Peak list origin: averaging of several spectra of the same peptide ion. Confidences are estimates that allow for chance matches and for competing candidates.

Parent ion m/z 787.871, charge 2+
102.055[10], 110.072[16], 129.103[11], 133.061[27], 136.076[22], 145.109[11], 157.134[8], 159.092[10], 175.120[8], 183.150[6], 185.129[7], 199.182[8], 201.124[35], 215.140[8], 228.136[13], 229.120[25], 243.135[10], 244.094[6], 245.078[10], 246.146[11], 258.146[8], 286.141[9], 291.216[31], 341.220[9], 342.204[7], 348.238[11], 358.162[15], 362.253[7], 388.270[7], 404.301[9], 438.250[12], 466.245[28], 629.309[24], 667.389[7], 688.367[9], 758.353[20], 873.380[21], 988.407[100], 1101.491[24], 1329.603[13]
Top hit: (+144.10)-SSFYEDDLLDIN
Assignment confidence: 99%
Modifications: an iTRAQ 4-plex tag on the N-terminus; Formula: C67[13C]3H103N14[15N]O26; Monoisotopic mass: 1573.7270 Da; Matched intensity: 60%; Cleavages seen: 8 of 11; Taxon: Plasmodium falciparum
What each peak is: [(102.06, "immonium E"), (133.06, "y(1)"), (136.08, "immonium Y"), (145.11, "tag ion"), (228.14, "y(2)-H2O"), (229.12, "y(2)-NH3"), (245.08, "internal-ED"), (246.15, "y(2)"), (342.20, "internal-DLL"), (438.25, "a(3)"), (466.25, "b(3)"), (629.31, "b(4)"), (758.35, "b(5)"), (873.38, "b(6)"), (988.41, "b(7)"), (1101.49, "b(8)"), (1329.60, "b(10)")]

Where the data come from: Source organism: Plasmodium falciparum. Fragmentation mode: HCD.